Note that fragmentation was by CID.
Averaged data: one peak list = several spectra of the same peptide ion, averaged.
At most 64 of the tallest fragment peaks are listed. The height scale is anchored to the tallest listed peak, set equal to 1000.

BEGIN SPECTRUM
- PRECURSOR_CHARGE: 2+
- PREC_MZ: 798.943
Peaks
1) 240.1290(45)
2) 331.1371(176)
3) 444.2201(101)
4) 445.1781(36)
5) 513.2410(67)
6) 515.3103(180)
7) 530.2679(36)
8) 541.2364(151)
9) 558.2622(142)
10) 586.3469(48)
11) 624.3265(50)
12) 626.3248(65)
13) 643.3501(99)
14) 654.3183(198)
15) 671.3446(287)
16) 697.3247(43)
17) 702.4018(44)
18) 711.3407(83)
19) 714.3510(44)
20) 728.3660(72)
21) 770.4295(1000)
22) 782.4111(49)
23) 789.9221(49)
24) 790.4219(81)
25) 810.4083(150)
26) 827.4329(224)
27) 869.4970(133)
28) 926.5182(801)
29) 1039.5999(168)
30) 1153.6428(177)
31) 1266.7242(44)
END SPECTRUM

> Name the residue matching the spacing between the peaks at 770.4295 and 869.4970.
gap=99.0675; residue=valine (V); residue mass=99.0684

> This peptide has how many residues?
It has 16 residues.

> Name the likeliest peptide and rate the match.
GC[Carbamidomethyl]LLNIGVPSAPSAIK
Confidence: almost certain
Alternative assignments: -

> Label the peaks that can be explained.
m/z 331.1371: b(3)
m/z 444.2201: b(4)
m/z 515.3103: y(5)
m/z 530.2679: a(5)
m/z 541.2364: b(5)-NH3
m/z 558.2622: b(5)
m/z 586.3469: y(6)
m/z 643.3501: a(6)
m/z 654.3183: b(6)-NH3
m/z 671.3446: b(6)
m/z 711.3407: b(7)-NH3
m/z 728.3660: b(7)
m/z 770.4295: y(8)
m/z 789.9221: prec-H2O^2
m/z 790.4219: prec-NH3^2
m/z 810.4083: b(8)-NH3
m/z 827.4329: b(8)
m/z 869.4970: y(9)
m/z 926.5182: y(10)
m/z 1039.5999: y(11)
m/z 1153.6428: y(12)
m/z 1266.7242: y(13)

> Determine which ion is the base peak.
The signal at m/z 770.4295 corresponds to y(8), namely the last 8 residues (PSAPSAIK), charge 1+.

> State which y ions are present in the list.
y5, y6, y8, y9, y10, y11, y12 and y13.

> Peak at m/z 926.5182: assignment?
The peak at m/z 926.5182 is y(10): the last 10 residues (GVPSAPSAIK), charge 1+.